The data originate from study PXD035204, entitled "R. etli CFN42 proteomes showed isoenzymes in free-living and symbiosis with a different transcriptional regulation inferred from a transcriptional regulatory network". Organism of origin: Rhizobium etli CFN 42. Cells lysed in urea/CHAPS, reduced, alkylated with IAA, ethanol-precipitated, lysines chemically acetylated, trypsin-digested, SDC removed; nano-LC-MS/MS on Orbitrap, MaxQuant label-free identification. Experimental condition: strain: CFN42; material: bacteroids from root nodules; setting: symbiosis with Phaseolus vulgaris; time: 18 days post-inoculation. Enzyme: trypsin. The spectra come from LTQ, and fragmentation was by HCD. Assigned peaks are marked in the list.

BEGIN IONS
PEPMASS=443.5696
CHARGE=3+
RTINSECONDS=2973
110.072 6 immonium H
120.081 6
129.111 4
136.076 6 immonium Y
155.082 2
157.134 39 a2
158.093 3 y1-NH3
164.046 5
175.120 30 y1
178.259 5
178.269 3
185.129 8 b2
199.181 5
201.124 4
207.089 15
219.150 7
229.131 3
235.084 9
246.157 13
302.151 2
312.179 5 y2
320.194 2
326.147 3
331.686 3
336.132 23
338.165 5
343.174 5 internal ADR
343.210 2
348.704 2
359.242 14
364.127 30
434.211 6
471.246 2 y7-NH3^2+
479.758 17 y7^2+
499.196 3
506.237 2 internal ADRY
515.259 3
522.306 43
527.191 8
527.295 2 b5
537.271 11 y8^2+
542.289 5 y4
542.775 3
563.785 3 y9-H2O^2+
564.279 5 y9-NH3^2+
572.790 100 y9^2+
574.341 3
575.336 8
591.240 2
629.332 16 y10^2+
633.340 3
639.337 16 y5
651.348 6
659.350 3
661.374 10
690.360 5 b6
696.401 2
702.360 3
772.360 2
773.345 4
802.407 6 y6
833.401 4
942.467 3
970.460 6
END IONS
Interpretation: ALADRYPVMHR
Certainty: confident
Chemical formula: C58H93N19O15S
Calculated mass: 1327.6819 Da
Bond coverage: 9 of 10
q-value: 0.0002
Source protein: Probable transcriptional regulator (Activator) protein, CRP family (RHE_PF00499, Q2JYE8)
Organism: Rhizobium etli
Order not shown by the fragments: V8-M9